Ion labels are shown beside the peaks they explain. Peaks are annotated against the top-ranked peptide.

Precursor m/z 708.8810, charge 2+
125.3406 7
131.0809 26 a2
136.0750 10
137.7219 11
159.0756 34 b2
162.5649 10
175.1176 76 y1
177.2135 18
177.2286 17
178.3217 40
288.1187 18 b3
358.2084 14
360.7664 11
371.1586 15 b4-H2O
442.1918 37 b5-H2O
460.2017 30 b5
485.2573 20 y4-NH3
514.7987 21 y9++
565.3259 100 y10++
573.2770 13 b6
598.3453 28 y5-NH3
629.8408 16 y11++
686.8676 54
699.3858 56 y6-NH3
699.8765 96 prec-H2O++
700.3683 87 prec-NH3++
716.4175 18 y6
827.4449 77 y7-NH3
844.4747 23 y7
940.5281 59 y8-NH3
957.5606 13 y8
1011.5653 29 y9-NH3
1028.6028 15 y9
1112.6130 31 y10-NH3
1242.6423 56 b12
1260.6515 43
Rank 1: SAETALQTLNGRR (secure)
Modifications: none
Calculated monoisotopic mass: 1415.7481 Da
Backbone bonds with an ion: 7 of 12
Precursor neutral mass: 1415.747 Da

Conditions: Species listed for the study: Yarrowia lipolytica and Rhodotorula toruloides. Sample conditions: strain: IFO0880; material: cells; method: label-free data-dependent acquisition, Orbitrap Fusion Lumos. The peptides result from digestion with trypsin. Fragmented by HCD.